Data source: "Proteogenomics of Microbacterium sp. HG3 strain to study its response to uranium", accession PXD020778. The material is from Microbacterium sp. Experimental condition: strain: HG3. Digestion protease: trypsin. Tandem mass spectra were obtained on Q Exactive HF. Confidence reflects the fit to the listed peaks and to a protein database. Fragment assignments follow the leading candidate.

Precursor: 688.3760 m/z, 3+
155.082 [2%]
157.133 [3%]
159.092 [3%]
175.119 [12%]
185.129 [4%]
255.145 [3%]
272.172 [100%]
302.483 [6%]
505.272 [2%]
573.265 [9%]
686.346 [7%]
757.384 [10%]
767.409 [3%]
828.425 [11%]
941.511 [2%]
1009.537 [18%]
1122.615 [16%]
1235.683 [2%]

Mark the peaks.
175.119 is y1 +R; 272.172 is y2 +P; 573.265 is y5 +ADD; 686.346 is y6 +L; 757.384 is y7 +A; 828.425 is y8 +A; 941.511 is y9 +L; 155.082 is b2 +PG; 767.409 is b7; 1009.537 is b9 +LE; 505.272 is b9²⁺; 1122.615 is b10 +L; 1235.683 is b11 +L; 255.145 is y2-NH3; 157.133 is LA-CO internal; 185.129 is LA internal

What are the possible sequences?
* PGLDRIDLELLAALADDPR (99%)

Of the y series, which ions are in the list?
y1, y2, y5, y6, y7, y8 and y9.

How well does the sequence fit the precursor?
Error in ppm: +0.1 (calculated m/z 688.3759).